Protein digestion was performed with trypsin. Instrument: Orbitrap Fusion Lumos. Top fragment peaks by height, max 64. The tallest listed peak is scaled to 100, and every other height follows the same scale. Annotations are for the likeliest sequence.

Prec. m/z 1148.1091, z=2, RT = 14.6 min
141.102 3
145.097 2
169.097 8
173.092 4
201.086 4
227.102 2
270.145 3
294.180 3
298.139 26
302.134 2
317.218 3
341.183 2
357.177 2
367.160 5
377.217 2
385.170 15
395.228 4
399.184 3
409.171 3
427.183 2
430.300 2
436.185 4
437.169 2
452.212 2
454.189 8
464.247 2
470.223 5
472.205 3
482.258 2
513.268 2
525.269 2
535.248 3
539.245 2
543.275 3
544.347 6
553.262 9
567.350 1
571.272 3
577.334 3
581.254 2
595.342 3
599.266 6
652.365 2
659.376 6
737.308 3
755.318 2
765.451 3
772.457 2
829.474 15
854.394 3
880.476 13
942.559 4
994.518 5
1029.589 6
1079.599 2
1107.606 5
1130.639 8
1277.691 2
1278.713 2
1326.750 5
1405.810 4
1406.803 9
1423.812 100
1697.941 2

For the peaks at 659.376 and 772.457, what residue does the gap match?
Between the peaks lies a gap of 113.081, matching leucine or isoleucine (L/I), for which the residue mass is 113.084.

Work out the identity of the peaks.
317.218 [y3]; 430.300 [y4]; 544.347 [y5]; 659.376 [y6]; 772.457 [y7]; 829.474 [y8]; 942.559 [y9]; 1029.589 [y10]; 1130.639 [y11]; 1326.750 [y13]; 1423.812 [y14]; 173.092 [b2]; 302.134 [b3]; 399.184 [b4]; 470.223 [b5]; 599.266 [b6]; 1405.810 [y14-H2O]; 452.212 [b5-H2O]; 581.254 [b6-H2O]; 755.318 [b8-H2O]; 854.394 [b9-H2O]; 145.097 [a2]; 571.272 [a6]; 141.102 [int. PA-CO]; 169.097 [int. PA]; 201.086 [int. AE]; 227.102 [int. EP]; 294.180 [int. VPP]; 298.139 [int. AEP]; 385.170 [int. PAES]; 395.228 [int. PPVT]; 427.183 [int. EPAE]; 472.205 [int. PAESS]; 482.258 [int. PPVTS]; 595.342 [int. PPVTSI]

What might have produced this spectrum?
1) TAEPAESSVPPVTSIGIDNLGLK, probability 99%

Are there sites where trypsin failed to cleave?
It has none.

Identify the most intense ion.
The signal at m/z 1423.812 is annotated y14: the last 14 residues (PPVTSIGIDNLGLK), charge 1+.

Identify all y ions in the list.
y3, y4, y5, y6, y7, y8, y9, y10, y11, y13 and y14.

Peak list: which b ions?
b2, b3, b4, b5 and b6.